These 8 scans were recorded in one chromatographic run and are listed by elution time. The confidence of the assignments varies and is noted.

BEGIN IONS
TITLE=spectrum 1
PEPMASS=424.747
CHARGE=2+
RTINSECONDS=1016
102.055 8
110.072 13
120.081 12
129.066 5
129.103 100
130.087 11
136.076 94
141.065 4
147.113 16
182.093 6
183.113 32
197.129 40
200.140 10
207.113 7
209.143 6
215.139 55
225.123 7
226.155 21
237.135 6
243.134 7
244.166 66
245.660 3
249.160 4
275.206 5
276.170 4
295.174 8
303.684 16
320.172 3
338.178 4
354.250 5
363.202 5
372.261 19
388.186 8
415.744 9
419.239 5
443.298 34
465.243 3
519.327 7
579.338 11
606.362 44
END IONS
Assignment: ELYAKPK 95%
Mods: none; Monoisotopic mass: 847.4804 Da; Order not shown by the fragments: E1-L2
Fragment assignments: y(1) at 147.113 | y(2) at 244.166 | y(3) at 372.261 | y(4) at 443.298 | y(5) at 606.362 | y(5)++ at 303.684 | b(2) at 243.134 | y(1)-H2O at 129.103 | y(1)-NH3 at 130.087 | y(2)-H2O at 226.155 | y(3)-H2O at 354.250 | y(5)-NH3++ at 295.174 | b(2)-H2O at 225.123 | b(3)-H2O at 388.186 | a(1) at 102.055 | a(2) at 215.139 | parent-H2O++ at 415.744 | int(AK) at 200.140 | int(YAK) at 363.202 | immonium Y at 136.076

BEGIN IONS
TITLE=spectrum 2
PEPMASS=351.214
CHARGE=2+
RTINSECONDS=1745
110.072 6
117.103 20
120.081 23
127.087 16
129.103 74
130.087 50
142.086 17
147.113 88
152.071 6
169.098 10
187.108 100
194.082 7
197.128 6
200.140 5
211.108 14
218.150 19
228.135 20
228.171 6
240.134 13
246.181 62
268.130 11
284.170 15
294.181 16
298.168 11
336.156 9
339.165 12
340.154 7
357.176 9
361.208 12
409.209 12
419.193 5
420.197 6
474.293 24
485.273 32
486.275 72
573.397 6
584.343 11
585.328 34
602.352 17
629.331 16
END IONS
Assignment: GIGEVVK 65%; else something else 35%
Fragment assignments: y(1) at 147.113 | y(2) at 246.181 | y(4) at 474.293 | b(3) at 228.135 | b(4) at 357.176 | y(1)-H2O at 129.103 | y(1)-NH3 at 130.087 | y(2)-H2O at 228.171 | b(4)-H2O at 339.165 | a(3) at 200.140

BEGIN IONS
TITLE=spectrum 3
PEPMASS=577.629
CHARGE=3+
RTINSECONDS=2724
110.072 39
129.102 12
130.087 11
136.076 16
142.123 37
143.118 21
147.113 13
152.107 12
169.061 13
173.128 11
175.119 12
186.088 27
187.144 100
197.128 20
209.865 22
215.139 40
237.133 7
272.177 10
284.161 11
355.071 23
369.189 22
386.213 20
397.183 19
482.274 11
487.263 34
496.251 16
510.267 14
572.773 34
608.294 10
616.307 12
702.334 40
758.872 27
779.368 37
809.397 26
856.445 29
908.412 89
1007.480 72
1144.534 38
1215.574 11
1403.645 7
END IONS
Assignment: no confident match

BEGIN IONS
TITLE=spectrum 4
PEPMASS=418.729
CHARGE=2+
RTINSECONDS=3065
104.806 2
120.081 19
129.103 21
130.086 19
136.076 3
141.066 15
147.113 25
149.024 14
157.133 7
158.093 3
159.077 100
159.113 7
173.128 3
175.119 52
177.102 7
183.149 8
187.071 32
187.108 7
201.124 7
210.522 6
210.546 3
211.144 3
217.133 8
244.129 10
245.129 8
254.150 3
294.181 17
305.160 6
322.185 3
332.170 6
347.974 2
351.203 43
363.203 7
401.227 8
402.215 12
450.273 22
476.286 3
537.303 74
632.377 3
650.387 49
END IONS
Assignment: DALSVGFK 98%
Mods: none; Monoisotopic mass: 835.4440 Da; Order not shown by the fragments: D1-A2
Fragment assignments: y(1) at 147.113 | y(2) at 294.181 | y(3) at 351.203 | y(4) at 450.273 | y(5) at 537.303 | y(6) at 650.387 | b(2) at 187.071 | y(1)-H2O at 129.103 | y(1)-NH3 at 130.086 | y(6)-H2O at 632.377 | a(2) at 159.077 | int(SV-CO) at 159.113 | int(LS-CO) at 173.128 | int(SV) at 187.108 | int(LS) at 201.124 | int(SVG) at 244.129 | immonium F at 120.081

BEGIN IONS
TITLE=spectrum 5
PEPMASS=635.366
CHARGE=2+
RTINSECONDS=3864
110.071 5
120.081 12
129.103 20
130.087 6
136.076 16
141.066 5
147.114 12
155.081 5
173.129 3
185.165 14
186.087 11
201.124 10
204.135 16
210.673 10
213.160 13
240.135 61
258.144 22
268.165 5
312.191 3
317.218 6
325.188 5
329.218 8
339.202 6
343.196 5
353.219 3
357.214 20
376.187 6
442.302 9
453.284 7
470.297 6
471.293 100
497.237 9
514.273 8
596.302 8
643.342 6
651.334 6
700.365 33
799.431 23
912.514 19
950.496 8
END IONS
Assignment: no reliable match

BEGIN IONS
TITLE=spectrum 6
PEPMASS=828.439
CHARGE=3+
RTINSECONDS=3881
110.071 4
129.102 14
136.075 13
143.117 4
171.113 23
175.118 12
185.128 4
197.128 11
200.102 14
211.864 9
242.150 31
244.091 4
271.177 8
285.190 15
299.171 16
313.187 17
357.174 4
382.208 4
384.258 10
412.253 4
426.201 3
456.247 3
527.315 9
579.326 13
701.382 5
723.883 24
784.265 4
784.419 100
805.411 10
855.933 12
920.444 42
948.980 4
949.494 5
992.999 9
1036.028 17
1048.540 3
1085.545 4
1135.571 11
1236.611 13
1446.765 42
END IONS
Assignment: not identified

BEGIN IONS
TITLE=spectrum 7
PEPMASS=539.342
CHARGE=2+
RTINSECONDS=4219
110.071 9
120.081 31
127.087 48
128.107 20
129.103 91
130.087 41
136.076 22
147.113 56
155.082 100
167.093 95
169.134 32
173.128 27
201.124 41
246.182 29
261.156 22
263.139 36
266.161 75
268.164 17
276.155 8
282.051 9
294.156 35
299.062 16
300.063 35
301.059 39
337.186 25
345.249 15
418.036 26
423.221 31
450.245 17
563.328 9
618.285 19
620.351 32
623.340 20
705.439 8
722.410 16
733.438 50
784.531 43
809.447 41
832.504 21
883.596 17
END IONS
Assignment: no reliable match

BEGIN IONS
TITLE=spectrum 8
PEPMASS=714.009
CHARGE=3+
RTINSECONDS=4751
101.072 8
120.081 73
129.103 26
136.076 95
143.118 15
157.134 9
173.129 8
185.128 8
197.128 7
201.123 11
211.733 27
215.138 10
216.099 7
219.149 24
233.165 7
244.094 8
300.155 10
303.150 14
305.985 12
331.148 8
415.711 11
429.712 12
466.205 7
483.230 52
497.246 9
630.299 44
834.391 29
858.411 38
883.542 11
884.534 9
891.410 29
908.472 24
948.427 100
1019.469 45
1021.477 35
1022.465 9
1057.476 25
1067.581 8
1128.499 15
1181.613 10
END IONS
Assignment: unidentified

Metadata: The biological source of the sample is Clostridioides difficile 630. Sample conditions: strain: 630; material: spores; extract: total spore proteins, urea 8 M. The proteins underwent trypsin digestion. The instrument in this experiment was Q Exactive HF; ions were fragmented by HCD.